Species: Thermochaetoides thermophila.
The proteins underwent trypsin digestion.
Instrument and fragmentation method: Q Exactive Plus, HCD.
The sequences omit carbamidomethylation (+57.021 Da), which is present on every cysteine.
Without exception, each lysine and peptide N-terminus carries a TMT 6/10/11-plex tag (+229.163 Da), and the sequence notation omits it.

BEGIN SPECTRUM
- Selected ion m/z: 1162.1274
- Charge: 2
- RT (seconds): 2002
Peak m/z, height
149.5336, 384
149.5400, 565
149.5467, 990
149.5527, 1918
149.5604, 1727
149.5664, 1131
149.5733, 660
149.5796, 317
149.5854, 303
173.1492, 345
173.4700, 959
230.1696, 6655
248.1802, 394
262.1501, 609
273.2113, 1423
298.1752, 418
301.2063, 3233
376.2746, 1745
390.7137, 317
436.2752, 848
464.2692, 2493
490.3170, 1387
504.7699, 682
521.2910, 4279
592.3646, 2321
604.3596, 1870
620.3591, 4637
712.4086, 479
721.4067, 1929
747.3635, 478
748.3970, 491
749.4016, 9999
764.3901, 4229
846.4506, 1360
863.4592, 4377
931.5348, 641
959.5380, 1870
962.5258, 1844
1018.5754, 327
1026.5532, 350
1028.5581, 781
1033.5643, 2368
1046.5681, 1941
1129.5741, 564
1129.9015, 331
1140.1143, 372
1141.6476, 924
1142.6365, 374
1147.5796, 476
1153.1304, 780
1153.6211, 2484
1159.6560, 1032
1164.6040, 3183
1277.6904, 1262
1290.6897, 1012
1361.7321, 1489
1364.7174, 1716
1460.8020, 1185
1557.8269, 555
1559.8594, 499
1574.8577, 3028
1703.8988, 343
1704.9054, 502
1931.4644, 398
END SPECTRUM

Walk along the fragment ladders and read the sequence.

The precursor ion at m/z 1162.1274 carries charge 2+, so its neutral mass is 2322.240 Da.

y series, C-terminal residue first, counted from water plus a proton (19.018):
y1 376.2746: +357.2568 = K(+229.16)
y2 490.3170: +114.0424 = N
y3 604.3596: +114.0426 = N
y4 764.3901: +160.0305 = C(+57.02)
y5 863.4592: +99.0691 = V
y6 962.5258: +99.0666 = V
y7 1033.5643: +71.0385 = A
y8 1164.6040: +131.0397 = M
y9 1277.6904: +113.0864 = L/I
y10 1364.7174: +87.0270 = S
y12 1574.8577: +210.1403 = a gap (could be L/I + P, in either order)
y13 1703.8988: +129.0411 = E
Remainder from the last y ion to MH+: 619.35 = residues left unassigned

Starting from a proton (1.007), the b series reads from the N-terminus:
b1 301.2063: +300.1990 = A with the terminal +229.16
b2 464.2692: +163.0629 = Y
b3 521.2910: +57.0218 = G
b4 620.3591: +99.0681 = V
b5 749.4016: +129.0425 = E
b6 846.4506: +97.0490 = P
b7 959.5380: +113.0874 = L/I
b8 1046.5681: +87.0301 = S
b9 1159.6560: +113.0879 = L/I
b10 1290.6897: +131.0337 = M
b11 1361.7321: +71.0424 = A
b12 1460.8020: +99.0699 = V
b13 1559.8594: +99.0574 = V

Sequence matched: AYGVEPLSIMAVVCNNK (theoretical mass 2322.248 Da). The ladders do not distinguish L from I.

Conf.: high
Marked peaks: 230.1696 = whole tag | 273.2113 = a1 | 298.1752 = internal-PLS | 301.2063 = b1 | 376.2746 = y1 | 436.2752 = a2 | 464.2692 = b2 | 490.3170 = y2 | 521.2910 = b3 | 592.3646 = a4 | 604.3596 = y3 | 620.3591 = b4 | 721.4067 = a5 | 747.3635 = y4-NH3 | 749.4016 = b5 | 764.3901 = y4 | 846.4506 = b6 | 863.4592 = y5 | 959.5380 = b7 | 962.5258 = y6 | 1018.5754 = a8 | 1028.5581 = b8-H2O | 1033.5643 = y7 | 1046.5681 = b8 | 1141.6476 = b9-H2O | 1147.5796 = y8-NH3 | 1153.1304 = prec-H2O 2+ | 1153.6211 = prec-NH3 2+ | 1159.6560 = b9 | 1164.6040 = y8 | 1277.6904 = y9 | 1290.6897 = b10 | 1361.7321 = b11 | 1364.7174 = y10 | 1460.8020 = b12 | 1557.8269 = y12-NH3 | 1559.8594 = b13 | 1574.8577 = y12 | 1703.8988 = y13 | 1704.9054 = y13 isotope